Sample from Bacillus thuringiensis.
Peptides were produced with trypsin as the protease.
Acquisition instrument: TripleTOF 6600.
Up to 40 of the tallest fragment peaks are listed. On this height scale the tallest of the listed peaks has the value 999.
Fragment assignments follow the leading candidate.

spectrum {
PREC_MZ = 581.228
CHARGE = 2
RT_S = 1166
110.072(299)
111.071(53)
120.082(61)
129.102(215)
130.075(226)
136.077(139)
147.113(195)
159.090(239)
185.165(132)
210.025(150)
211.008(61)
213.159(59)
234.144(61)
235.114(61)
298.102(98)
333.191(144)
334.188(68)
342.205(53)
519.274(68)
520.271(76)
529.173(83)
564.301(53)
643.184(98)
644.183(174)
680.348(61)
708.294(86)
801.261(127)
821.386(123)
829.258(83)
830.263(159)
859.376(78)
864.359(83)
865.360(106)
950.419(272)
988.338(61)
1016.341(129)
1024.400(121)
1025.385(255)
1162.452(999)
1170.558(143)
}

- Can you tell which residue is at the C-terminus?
  K (lysine).

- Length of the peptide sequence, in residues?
  Peptide length = 8 residues.

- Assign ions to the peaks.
  147.11 y1 +K | 333.19 y2 +W | 519.27 y3 +W | 864.36 y6 +DDD | 1024.40 y7 +C[Carbamidomethyl] | 298.10 b2 +HC[Carbamidomethyl] | 643.18 b5 +DDD | 829.26 b6 +W | 129.10 y1-H2O | 110.07 imm. H | 159.09 imm. W

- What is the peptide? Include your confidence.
  HC[Carbamidomethyl]DDDWWK
Est. probability: 0.99